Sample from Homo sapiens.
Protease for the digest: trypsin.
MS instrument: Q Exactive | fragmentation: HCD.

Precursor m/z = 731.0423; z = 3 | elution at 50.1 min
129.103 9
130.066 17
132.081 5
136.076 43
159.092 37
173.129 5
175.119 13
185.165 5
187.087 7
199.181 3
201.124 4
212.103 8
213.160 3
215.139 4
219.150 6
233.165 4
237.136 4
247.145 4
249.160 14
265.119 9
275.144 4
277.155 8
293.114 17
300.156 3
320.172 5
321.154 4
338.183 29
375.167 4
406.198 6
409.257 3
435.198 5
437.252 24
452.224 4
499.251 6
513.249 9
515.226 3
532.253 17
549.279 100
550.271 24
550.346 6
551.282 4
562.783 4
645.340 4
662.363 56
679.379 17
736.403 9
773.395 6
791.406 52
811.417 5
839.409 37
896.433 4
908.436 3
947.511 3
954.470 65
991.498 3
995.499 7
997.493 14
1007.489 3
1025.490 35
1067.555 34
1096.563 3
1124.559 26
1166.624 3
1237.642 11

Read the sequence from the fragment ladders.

The precursor at m/z 731.0423 with charge 3+ has a neutral mass of 2190.105 Da.

Series: y; read from: C-terminus; start: water plus a proton (19.018):
y1 175.119: +156.101 = R
y3 452.224: +277.105 = a gap (could be N + Y, in either order)
y4 549.279: +97.055 = P
y5 662.363: +113.084 = L/I
y6 791.406: +129.043 = E
y7 954.470: +163.064 = Y
y8 1067.555: +113.085 = L/I
y9 1166.624: +99.069 = V
Taking the last y ion from MH+ leaves 1024.49 = residues not identified by this step

b series from the N-terminal end, starting value H+ (1.007):
b2 201.124: +200.117 = a gap (could be L/I + S, or T + V, in either order)
b3 338.183: +137.059 = H
b4 437.252: +99.069 = V
b6 679.379: +242.127 = a gap (could be E + L/I, or K + N, in either order)
b7 736.403: +57.024 = G
b8 839.409: +103.006 = C
b9 1025.490: +186.081 = W
b10 1124.559: +99.069 = V
b11 1237.642: +113.083 = L/I

Sequence with mass gaps: [200.117 Da]HV[242.127 Da]GCWVLYELP[277.105 Da]R. Each L may be isoleucine.

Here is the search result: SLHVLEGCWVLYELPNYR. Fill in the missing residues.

- SL: calculated 200.116, observed 200.117
- LE: calculated 242.127, observed 242.127
- NY: calculated 277.106, observed 277.105
Total: 2190.093 Da calculated, 2190.105 Da from the precursor.

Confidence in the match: 0.98
Labelled peaks: y1 at 175.119, y3 at 452.224, y4 at 549.279, y4(2+) at 275.144, y5 at 662.363, y6 at 791.406, y7 at 954.470, y8 at 1067.555, y9 at 1166.624, b2 at 201.124, b3 at 338.183, b4 at 437.252, b6 at 679.379, b7 at 736.403, b8 at 839.409, b9 at 1025.490, b9(2+) at 513.249, b10 at 1124.559, b10(2+) at 562.783, b11 at 1237.642, y2-NH3 at 321.154, y3-NH3 at 435.198, y4-NH3 at 532.253, y5-NH3 at 645.340, y6-H2O at 773.395, b3-H2O at 320.172, a2 at 173.129, a4 at 409.257, a8 at 811.417, a9 at 997.493, a10 at 1096.563, internal VL-CO at 185.165, internal PN at 212.103, internal VL at 213.160, internal HV at 237.136, internal LY-CO at 249.160, internal YE-CO at 265.119, internal LY at 277.155, internal YE at 293.114, internal LEG at 300.156, internal PNY at 375.167, internal LYE at 406.198, immonium Y at 136.076, immonium W at 159.092